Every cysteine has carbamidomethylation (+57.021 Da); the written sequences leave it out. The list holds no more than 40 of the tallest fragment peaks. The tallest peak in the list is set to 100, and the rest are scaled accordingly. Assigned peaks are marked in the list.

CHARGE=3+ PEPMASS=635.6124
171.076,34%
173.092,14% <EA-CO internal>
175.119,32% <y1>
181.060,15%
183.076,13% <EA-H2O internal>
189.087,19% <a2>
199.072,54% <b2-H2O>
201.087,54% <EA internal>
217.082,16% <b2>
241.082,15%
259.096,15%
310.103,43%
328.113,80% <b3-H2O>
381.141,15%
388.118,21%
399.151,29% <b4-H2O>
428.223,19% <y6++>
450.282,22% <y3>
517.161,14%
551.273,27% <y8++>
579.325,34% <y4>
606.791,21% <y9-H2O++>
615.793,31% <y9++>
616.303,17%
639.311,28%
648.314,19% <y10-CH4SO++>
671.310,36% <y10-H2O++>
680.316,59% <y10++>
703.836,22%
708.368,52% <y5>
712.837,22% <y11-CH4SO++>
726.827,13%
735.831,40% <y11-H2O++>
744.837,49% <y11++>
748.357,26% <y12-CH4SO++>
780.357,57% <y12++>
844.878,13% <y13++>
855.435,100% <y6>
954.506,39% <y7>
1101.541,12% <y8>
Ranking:
1) ESEAEEEM(+15.99)VFEEFKR	0.99
Monoisotopic mass: 1903.8146 Da
Precursor mass error: +0.4 ppm
Intensity explained: 80%
Bond coverage: 12 of 14
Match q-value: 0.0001
Protein: S-arrestin (saga, Q6NUV2)
Position in protein: 357-371
Observed mass: 1903.815 Da

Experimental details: Taxonomy: Danio rerio. Study of the role of Bbs1/BBSome in zebrafish photoreceptor outer segment protein composition. Outer segments were mechanically isolated and sucrose-gradient enriched from adult (5 month) zygotic bbs1 mutants and wild-type sibling controls (4 pooled samples each) and analysed by label-free quantitative proteomics. The sample: material: photoreceptor outer segments (retina); genotype: bbs1 knockout; time: adult, 5 months; extract: sucrose gradient enriched outer segments. Digestion enzyme: trypsin. Spectra from Q Exactive HF, fragmentation method HCD.